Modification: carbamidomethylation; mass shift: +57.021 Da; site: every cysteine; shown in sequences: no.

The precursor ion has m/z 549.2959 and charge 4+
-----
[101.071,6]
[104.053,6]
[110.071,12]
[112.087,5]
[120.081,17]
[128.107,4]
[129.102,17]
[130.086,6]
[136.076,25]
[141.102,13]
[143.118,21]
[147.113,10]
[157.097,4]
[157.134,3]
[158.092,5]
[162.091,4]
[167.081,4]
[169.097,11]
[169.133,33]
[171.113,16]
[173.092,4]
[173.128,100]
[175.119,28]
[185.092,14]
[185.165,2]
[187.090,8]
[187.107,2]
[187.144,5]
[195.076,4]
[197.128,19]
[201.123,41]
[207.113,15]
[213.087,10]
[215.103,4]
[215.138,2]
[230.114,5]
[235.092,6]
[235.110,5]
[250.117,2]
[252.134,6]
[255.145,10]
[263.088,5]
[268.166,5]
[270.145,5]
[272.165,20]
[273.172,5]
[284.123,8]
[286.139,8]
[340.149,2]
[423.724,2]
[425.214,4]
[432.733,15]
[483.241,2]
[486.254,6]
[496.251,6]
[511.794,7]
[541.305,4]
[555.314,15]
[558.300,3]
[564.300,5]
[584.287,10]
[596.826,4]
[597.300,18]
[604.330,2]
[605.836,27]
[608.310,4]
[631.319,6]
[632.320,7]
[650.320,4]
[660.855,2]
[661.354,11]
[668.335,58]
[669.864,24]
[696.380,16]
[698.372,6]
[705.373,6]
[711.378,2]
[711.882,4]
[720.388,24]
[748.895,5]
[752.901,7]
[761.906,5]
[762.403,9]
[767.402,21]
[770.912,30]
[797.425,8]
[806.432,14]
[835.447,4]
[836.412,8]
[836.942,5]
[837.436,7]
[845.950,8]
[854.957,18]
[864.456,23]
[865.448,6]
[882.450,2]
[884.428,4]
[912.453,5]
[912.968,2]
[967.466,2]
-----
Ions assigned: y(1) 175.119, y(6) 696.380, y(9)(2+) 511.794, y(10)(2+) 555.314, y(11)(2+) 605.836, y(12)(2+) 669.864, y(13)(2+) 720.388, y(14)(2+) 770.912, y(15)(2+) 806.432, y(16)(2+) 854.957, b(2) 201.123, b(5) 486.254, y(1)-NH3 158.092, y(7)-NH3 835.447, y(11)-H2O(2+) 596.826, y(12)-H2O(2+) 660.855, y(12)-NH3(2+) 661.354, y(13)-H2O(2+) 711.378, y(13)-NH3(2+) 711.882, y(14)-H2O(2+) 761.906, y(14)-NH3(2+) 762.403, y(15)-H2O(2+) 797.425, y(16)-H2O(2+) 845.950, b(10)-NH3 967.466, a(2) 173.128, int(PA-CO) 141.102, int(AV-CO) 143.118, int(PS-CO) 157.097, int(PS-H2O) 167.081, int(PA) 169.097, int(AV) 171.113, int(AT) 173.092, int(PS) 185.092, int(VD-CO) 187.107, int(DP) 213.087, int(VD) 215.103, int(TQ) 230.114, int(PAT-H2O) 252.134, int(PAT) 270.145, int(DPA) 284.123, int(AVD) 286.139, int(STHV) 425.214, Imm-Q 101.071, Imm-H 110.071, Imm-R-NH3 112.087
Call: SLAVDPATTQTSGLRPSTHVR (almost certain)
Molecular formula: C92H156N30O32 | Monoisotopic mass: 2193.1502 Da | Precursor error: +2.0 ppm | Bond coverage: 11 of 20 | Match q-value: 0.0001 | Protein: histidine kinase (os-1, Q1K908) | Residues: 16-36 | Taxon: Neurospora crassa | Order not fixed by the main ion series: S1-L2, A3-D5, G13-R15, P16-V20

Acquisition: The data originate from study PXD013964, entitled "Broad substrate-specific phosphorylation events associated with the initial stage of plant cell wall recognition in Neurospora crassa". Sample from Neurospora crassa. Recorded for this sample: strain: FGSC 2489; genotype: wild type; medium: Vogel's salts, pre-grown on 2% sucrose; treatment: glucomannodextrins; dose: 2 mM; time: 2 minute. Cleavage enzyme: trypsin. The data come from Q Exactive.